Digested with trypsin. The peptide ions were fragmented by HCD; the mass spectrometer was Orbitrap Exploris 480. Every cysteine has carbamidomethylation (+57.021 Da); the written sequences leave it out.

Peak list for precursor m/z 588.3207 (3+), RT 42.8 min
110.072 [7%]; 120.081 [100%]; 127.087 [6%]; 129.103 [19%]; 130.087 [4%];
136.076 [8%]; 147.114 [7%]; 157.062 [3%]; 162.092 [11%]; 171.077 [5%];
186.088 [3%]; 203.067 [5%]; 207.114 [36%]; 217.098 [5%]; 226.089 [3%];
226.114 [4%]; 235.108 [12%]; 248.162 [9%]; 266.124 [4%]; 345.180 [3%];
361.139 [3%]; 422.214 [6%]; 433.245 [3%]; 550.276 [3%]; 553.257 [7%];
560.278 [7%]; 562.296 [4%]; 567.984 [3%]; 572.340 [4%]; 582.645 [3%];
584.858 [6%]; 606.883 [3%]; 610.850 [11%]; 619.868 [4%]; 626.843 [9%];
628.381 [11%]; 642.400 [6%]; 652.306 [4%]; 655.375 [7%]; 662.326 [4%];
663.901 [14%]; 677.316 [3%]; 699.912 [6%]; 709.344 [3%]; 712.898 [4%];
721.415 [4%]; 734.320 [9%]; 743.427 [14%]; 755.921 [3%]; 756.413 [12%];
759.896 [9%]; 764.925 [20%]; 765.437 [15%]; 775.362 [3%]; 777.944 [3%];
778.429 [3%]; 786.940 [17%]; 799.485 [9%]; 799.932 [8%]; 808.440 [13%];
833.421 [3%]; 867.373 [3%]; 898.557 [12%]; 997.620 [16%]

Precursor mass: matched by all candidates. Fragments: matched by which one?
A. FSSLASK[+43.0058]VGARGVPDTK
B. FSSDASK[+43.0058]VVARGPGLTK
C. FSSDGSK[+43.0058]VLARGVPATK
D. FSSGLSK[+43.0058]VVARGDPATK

B
Matches (b and y ions) = 6 for A, 13 for B, 9 for C and 6 for D.

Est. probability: 0.90
Peak labels:
147.114  y1
248.162  y2
572.340  y6
799.485  y8
898.557  y9
997.620  y10
584.858  y11(2+)
628.381  y12(2+)
663.901  y13(2+)
721.415  y14(2+)
764.925  y15(2+)
808.440  y16(2+)
235.108  b2
129.103  y1-H2O
130.087  y1-NH3
619.868  y12-NH3(2+)
655.375  y13-NH3(2+)
712.898  y14-NH3(2+)
755.921  y15-H2O(2+)
756.413  y15-NH3(2+)
217.098  b2-H2O
799.932  b16-H2O(2+)
207.114  a2
582.645  precursor-NH3(3+)
203.067  int(SD)
361.139  int(SSDA)
120.081  F immonium